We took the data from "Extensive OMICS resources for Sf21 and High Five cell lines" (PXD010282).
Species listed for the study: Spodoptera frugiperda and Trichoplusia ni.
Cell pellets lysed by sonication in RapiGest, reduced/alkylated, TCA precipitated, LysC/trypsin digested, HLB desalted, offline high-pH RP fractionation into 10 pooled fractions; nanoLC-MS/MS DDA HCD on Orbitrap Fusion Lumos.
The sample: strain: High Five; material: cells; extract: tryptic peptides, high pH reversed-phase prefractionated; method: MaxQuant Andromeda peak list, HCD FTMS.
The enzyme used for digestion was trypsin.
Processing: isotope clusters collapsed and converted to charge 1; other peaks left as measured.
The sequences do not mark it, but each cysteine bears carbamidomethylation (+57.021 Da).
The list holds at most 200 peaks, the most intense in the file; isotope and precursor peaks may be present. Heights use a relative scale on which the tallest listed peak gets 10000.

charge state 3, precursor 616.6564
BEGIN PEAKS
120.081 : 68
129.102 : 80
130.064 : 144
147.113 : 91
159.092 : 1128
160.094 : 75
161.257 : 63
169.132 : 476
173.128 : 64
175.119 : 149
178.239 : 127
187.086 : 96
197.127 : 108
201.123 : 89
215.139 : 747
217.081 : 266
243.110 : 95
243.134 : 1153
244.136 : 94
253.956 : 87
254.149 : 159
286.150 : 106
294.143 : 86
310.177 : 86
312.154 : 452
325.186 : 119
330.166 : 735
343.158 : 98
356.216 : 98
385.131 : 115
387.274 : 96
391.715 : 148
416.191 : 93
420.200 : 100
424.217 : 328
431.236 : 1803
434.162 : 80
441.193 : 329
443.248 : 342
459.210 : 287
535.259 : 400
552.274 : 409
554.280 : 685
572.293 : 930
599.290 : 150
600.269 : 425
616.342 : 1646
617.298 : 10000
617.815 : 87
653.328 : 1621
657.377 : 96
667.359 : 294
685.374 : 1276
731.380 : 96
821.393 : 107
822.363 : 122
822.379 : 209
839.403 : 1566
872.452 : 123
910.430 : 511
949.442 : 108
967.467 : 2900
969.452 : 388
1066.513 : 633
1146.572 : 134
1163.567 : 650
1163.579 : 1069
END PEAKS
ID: LEISELPVGAWTQNYK (firm, 99%)
Bonds covered: 14 of 15 | Source protein: DNA topoisomerase 2 (LOC113498195, A0A7E5W079) | Protein positions: 924-939 | Species: Trichoplusia ni | Residues whose order the peaks leave open: L1-E2
Matched peaks: 147.113 -> y(1) +K, 310.177 -> y(2) +Y, 424.217 -> y(3) +N, 552.274 -> y(4) +Q, 653.328 -> y(5) +T, 839.403 -> y(6) +W, 420.200 -> y(6)²⁺, 910.430 -> y(7) +A, 967.467 -> y(8) +G, 1066.513 -> y(9) +V, 1163.579 -> y(10) +P, 243.134 -> b(2) +LE, 356.216 -> b(3) +I, 443.248 -> b(4) +S, 572.293 -> b(5) +E, 685.374 -> b(6) +L, 129.102 -> y(1)-H2O, 535.259 -> y(4)-NH3, 821.393 -> y(6)-H2O, 822.379 -> y(6)-NH3, 949.442 -> y(8)-H2O, 1146.572 -> y(10)-NH3, 554.280 -> b(5)-H2O, 667.359 -> b(6)-H2O, 215.139 -> a(2), 657.377 -> a(6), 169.132 -> internal PV-CO, 173.128 -> internal IS-CO, 197.127 -> internal PV, 201.123 -> internal IS, 217.081 -> internal SE, 243.110 -> internal QN, 254.149 -> internal PVG, 312.154 -> internal EIS-H2O, 325.186 -> internal PVGA, 330.166 -> internal EIS, 416.191 -> internal WTQ, 459.210 -> internal EISE, 159.092 -> immonium W, 160.094 -> immonium W+i, 244.136 -> b(2)+i